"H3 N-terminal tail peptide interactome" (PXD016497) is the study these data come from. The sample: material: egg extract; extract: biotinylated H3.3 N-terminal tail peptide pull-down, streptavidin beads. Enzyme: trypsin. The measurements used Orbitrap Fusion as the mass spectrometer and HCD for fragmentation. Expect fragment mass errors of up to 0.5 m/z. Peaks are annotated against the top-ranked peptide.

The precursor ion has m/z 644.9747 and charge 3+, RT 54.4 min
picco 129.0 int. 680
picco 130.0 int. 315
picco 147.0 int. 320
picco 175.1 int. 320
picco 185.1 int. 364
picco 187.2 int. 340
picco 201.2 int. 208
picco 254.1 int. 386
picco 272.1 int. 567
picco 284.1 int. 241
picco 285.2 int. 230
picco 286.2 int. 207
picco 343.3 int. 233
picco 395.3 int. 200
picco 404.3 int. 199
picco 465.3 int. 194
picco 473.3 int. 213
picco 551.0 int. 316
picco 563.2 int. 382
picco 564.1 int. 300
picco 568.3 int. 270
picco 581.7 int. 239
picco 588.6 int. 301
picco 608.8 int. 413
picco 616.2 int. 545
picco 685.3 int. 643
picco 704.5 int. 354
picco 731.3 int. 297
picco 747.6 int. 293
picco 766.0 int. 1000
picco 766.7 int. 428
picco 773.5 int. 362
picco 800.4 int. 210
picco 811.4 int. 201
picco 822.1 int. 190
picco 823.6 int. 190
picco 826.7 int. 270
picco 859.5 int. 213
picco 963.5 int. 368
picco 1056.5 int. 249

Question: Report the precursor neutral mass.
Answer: Taking the proton mass 1.00728 off the m/z and then multiplying by 3 gives 1931.902 Da.

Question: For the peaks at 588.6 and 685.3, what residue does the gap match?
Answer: The difference is 96.7, which corresponds to proline (P), residue mass 97.1.

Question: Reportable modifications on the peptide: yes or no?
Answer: No modifications to list.

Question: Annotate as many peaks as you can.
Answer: 175.1 = y1+ | 473.3 = y4+ | 588.6 = y5+ | 685.3 = y6+ | 343.3 = y6++ | 800.4 = y7+ | 963.5 = y8+ | 551.0 = y9++ | 766.0 = y13++ | 731.3 = b13++ | 272.1 = b3-H2O+

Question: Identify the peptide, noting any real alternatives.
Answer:
- STTLPADFHYDPDNIAR	0.99

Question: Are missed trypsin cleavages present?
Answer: None.

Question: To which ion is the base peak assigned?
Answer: What appears at m/z 766.0 is y13++, namely the last 13 residues (PADFHYDPDNIAR), charge 2+.

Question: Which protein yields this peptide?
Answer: Condensin complex subunit 2 (ncaph, O13067), residues 487 to 503; it is shared, with other genes numbering 3.

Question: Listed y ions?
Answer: y1, y4, y5, y6, y7, y8, y9 and y13.